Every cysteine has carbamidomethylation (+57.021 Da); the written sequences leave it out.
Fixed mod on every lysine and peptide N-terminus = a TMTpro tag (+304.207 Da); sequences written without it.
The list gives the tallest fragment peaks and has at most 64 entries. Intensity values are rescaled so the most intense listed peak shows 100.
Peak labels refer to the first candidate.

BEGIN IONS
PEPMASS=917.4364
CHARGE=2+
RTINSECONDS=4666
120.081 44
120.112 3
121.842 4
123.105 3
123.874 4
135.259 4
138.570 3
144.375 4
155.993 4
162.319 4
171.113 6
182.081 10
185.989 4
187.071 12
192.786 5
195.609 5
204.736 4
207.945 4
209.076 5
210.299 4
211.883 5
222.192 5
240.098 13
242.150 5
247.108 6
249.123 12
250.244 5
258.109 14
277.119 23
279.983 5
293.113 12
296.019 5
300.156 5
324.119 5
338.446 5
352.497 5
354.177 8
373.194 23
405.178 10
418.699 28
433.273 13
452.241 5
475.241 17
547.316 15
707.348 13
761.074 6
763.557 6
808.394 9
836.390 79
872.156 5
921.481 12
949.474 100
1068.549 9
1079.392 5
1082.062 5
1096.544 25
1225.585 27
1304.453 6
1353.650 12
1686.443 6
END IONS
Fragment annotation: 120.081 = imm(F); 171.113 = LG internal; 182.081 = y(1); 187.071 = GE internal; 240.098 = EQ-H2O internal; 242.150 = QL internal; 249.123 = FE-CO internal; 258.109 = EQ internal; 277.119 = FE internal; 293.113 = y(2)-H2O; 300.156 = LGE internal; 405.178 = FEQ internal; 433.273 = b(1); 547.316 = b(2); 707.348 = b(3); 808.394 = a(4); 836.390 = b(4); 921.481 = a(5); 949.474 = b(5); 1068.549 = a(6); 1096.544 = b(6); 1225.585 = b(7); 1353.650 = b(8)
Leading candidate: QNCELFEQLGEY (confidence 99%)
Mods: only the fixed ones | Molecular formula: C74[13C]7H121N17[15N]2O27S | Calculated mass: 1832.8576 Da | Matched intensity: 68% | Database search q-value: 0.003 | Neutral mass: 1832.858 Da | Termini: one end was not made by the enzyme | Order taken from the database: L9-E11

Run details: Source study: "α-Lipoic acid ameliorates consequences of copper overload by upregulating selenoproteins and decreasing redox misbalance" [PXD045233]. Species: Mus musculus. Proteolysis: trypsin. MS/MS fragmentation: HCD.